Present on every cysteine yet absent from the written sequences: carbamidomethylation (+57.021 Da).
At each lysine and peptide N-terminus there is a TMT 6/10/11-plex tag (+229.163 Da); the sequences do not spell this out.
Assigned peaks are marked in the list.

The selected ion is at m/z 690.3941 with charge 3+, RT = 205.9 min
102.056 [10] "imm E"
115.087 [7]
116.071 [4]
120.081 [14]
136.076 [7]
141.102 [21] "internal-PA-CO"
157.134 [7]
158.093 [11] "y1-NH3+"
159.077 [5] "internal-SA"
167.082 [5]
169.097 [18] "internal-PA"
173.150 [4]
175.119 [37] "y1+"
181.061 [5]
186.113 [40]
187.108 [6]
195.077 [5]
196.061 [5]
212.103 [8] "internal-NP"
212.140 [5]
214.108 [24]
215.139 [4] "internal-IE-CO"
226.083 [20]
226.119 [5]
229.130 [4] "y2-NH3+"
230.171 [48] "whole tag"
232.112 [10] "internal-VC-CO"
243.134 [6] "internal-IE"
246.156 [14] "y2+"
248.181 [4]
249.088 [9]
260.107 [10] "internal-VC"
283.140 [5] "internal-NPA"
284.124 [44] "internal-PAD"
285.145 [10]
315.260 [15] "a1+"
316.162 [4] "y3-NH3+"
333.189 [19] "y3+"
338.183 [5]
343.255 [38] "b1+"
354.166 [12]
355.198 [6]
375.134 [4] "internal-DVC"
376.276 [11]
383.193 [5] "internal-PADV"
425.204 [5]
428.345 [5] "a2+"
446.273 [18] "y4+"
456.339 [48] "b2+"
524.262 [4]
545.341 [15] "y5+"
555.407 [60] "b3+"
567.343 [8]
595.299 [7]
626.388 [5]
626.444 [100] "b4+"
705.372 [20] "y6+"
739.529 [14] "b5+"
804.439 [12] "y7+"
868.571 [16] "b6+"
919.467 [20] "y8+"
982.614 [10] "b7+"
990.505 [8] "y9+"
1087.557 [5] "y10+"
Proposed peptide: IIVAIENPADVCVISAR [confident, 99%]
Modifications: only the fixed ones; Mass error: +2.5 ppm; Matched intensity: 74%; Backbone bonds with an ion: 16 of 16; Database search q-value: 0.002; Source protein: Small ribosomal subunit protein uS2 (EHUX00137_LOCUS29396, R1E369); Protein's organism: Emiliania huxleyi; Precursor neutral mass: 2068.160 Da; Residues whose order the peaks leave open: none

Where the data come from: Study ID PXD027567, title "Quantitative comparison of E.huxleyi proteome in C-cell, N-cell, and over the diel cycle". Sample from Emiliania huxleyi. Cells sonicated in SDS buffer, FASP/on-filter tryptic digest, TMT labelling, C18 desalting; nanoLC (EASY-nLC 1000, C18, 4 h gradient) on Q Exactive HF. Proteolytic enzyme: trypsin. Fragmentation was carried out by HCD, with Q Exactive HF as the instrument.